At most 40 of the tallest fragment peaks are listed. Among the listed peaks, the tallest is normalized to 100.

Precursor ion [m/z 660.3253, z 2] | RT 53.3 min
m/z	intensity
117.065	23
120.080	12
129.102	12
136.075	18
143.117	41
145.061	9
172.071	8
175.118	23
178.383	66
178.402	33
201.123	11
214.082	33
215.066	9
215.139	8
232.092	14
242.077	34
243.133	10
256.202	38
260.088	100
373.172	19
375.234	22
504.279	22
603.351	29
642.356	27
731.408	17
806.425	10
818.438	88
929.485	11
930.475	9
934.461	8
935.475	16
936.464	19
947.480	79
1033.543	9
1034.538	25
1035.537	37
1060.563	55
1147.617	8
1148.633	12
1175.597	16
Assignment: (cam)-SDLESQVESLR
Estimated confidence: 80%
Neutral mass: 1318.636 Da
Ions assigned: y1 (175.118) | y3 (375.234) | y4 (504.279) | y5 (603.351) | y6 (731.408) | y7 (818.438) | y8 (947.480) | y9 (1060.563) | y10 (1175.597) | b1 (145.061) | b2 (260.088) | b3 (373.172) | b2-H2O (242.077) | a1 (117.065) | a2 (232.092) | int. SL (201.123) | int. LE-CO (215.139) | int. LE (243.133)

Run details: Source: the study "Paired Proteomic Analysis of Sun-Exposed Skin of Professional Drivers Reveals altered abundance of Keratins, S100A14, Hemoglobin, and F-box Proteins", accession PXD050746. The sample originates from Homo sapiens. Sample conditions: material: facial skin (microdermabrasion sample). The protease used was trypsin. Run on Orbitrap Fusion Lumos, fragmented with HCD.